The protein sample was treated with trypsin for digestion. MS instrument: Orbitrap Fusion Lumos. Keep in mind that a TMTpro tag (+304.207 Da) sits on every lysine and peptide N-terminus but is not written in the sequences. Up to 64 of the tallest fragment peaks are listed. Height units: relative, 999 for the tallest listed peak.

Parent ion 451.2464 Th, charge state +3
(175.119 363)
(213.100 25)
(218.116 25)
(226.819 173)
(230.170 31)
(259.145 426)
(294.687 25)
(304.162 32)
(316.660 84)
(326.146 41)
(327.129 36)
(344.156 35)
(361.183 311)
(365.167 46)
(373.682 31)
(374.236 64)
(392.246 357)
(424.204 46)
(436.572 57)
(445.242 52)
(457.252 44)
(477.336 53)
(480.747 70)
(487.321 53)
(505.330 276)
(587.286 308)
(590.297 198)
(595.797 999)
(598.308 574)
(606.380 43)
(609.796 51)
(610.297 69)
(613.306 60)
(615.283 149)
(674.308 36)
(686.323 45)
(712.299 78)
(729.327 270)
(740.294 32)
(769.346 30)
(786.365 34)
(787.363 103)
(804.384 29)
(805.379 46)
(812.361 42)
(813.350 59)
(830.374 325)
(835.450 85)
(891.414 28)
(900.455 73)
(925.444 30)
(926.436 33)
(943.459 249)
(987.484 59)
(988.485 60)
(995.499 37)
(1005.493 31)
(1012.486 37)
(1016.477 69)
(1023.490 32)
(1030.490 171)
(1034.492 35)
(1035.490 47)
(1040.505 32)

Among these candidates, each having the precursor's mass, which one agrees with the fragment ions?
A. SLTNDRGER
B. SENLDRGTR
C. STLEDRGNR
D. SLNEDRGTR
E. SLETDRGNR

Best fit: A
Matched ions (b and y): 12 for A, 3 for B, 5 for C, 5 for D and 5 for E.

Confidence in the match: 0.99
Peak labels: 259.145 is y4^2 | 175.119 is y1 | 392.246 is b1 | 830.374 is y7-NH3 | 361.183 is y3 | 505.330 is b2 | 729.327 is y6-NH3 | 943.459 is y8-NH3 | 615.283 is y5-NH3 | 835.450 is b5 | 316.660 is y5^2 | 480.747 is y8^2 | 477.336 is a2 | 487.321 is b2-H2O | 445.242 is p-H2O^3 | 424.204 is y7^2 | 365.167 is y6-NH3^2 | 606.380 is b3 | 344.156 is y3-NH3 | 304.162 is y2 | 373.682 is y6^2